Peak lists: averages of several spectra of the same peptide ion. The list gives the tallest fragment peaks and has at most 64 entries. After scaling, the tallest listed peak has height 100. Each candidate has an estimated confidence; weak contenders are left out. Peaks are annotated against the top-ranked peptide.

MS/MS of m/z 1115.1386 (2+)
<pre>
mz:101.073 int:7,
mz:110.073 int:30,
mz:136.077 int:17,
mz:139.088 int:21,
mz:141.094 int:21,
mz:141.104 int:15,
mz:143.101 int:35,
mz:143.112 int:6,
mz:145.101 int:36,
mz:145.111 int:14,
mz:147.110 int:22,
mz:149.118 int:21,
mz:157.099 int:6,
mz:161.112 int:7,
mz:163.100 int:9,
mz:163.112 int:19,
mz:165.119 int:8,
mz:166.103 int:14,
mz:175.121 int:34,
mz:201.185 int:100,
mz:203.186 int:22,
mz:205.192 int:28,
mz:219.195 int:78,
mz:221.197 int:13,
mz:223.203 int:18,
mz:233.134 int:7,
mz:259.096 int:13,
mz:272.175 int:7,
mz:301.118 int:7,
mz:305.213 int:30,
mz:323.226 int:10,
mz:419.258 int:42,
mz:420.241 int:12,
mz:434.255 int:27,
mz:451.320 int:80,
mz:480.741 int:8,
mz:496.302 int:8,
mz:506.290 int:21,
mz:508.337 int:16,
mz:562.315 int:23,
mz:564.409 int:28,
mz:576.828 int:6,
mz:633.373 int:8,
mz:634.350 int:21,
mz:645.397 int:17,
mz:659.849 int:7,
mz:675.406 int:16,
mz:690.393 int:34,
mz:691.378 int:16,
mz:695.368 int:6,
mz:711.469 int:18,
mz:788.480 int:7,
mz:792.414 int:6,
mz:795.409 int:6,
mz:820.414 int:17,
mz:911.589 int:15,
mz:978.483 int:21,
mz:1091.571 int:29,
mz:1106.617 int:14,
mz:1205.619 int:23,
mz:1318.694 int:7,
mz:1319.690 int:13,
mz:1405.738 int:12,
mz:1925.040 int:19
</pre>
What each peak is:
451.320  y1 +K(+304.21)
564.409  y2 +L
711.469  y3 +F
911.589  y5 +SL
419.258  b1 +(+304.21)-N
506.290  b2 +S
634.350  b3 +Q
691.378  b4 +G
820.414  b5 +E
978.483  b7 +SA
1091.571  b8 +L
1205.619  b9 +N
1318.694  b10 +L
1405.738  b11 +S
792.414  a5
1106.617  prec-NH3 2+
101.073  immonium Q
305.213  tag ion
ID: (+304.21)-NSQGESALNLSLFLK(+304.21)
How sure: firm, 99%
Could also be: n/a
Intensity explained: 32%

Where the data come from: Sampled organism(s): Escherichia coli. Fragmented by HCD.